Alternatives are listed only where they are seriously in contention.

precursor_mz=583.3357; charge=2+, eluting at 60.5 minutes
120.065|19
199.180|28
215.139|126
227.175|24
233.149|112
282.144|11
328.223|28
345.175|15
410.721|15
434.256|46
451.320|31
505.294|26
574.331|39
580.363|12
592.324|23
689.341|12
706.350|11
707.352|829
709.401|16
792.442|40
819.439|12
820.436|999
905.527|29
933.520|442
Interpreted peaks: 120.065 is y1 +T, 233.149 is y2 +L, 434.256 is b1 +[+304.2071]-E, 505.294 is b2 +A, 592.324 is b3 +S, 707.352 is b4 +D, 820.436 is b5 +I, 933.520 is b6 +I, 215.139 is y2-H2O, 328.223 is y3-H2O, 689.341 is b4-H2O, 792.442 is a5, 905.527 is a6, 574.331 is parent-H2O^2+, 199.180 is int II-CO, 227.175 is int II
Plausible peptides: {"[+304.2071]-EASDIILT": "99%"}
Calculated monoisotopic mass: 1164.6563 Da; Share of listed intensity explained: 96%; Cleavages seen: 7 of 7; Peptide ends: one end was not made by the enzyme; Order not fixed by the main ion series: none

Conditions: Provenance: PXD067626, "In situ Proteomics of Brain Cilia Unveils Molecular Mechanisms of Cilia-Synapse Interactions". The sample comes from Mus musculus. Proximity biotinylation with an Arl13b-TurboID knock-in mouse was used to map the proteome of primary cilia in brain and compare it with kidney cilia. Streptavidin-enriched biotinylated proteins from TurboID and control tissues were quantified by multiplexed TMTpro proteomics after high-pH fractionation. Streptavidin bead enrichment of biotinylated proteins, on-bead trypsin digestion, TMTpro labelling, pooling, high-pH reversed-phase fractionation (6 or 12 fractions); nanoLC on Accucore C18 with FAIMS on Orbitrap Exploris 480 or Ascend, HCD MS2. Sample details: extract: streptavidin-enriched biotinylated proteins; fraction: fraction 1. The digesting enzyme was trypsin. Fragmentation method: HCD.